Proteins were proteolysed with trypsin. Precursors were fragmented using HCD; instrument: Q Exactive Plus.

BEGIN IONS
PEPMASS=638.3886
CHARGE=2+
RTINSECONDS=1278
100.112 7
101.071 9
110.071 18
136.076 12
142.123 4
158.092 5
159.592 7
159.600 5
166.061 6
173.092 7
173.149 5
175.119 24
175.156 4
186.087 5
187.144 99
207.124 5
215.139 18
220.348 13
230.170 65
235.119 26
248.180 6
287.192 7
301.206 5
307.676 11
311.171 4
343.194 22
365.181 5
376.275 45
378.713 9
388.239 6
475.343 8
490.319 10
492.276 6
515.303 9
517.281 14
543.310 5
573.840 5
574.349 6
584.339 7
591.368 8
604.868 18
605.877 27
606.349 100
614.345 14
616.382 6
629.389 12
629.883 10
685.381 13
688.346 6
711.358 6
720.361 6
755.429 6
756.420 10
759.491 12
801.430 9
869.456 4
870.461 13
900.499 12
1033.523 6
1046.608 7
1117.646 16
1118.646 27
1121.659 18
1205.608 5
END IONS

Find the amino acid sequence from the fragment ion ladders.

Precursor m/z 638.3886, charge 2+, neutral mass 1274.763 Da.

The y-ion series, read from the C-terminus, with a start of 19.018 (water plus a proton):
y1 376.275: +357.257 = K(+229.16)
y2 475.343: +99.068 = V
y(n) 759.491: +284.148 = a gap that may be Q + R (this step gives no order)
Final y -> MH+: 516.28 = a gap that may be T + W, after taking off the terminal +229.16 (this step gives no order)

b ions, from the N-terminus, starting at a proton (1.007):
b1 287.192: +286.185 = G with the terminal +229.16
b2 388.239: +101.047 = T
b3 517.281: +129.042 = possibly E
b5 688.346: +171.065 = a gap that may be G + N (this step gives no order)
b6 801.430: +113.084 = L/I
b7 900.499: +99.069 = V
Final b -> MH+ less water: 357.26 = K(+229.16)

What the steps support is (+229.16)-GT[129.042][171.065]LVK(+229.16); they leave the rest open. Each L may be isoleucine.

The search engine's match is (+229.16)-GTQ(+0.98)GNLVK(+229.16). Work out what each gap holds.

Q(+0.98) accounts for the 129.042 gap (calc. 129.043).
GN accounts for the 171.065 gap (calc. 171.064).
Total: 1274.760 Da calculated, 1274.763 Da from the precursor.

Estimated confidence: very strong
Fragment matches:
376.275  y(1)+
475.343  y(2)+
759.491  y(5)+
287.192  b(1)+
388.239  b(2)+
517.281  b(3)+
688.346  b(5)+
801.430  b(6)+
900.499  b(7)+
230.170  cleaved tag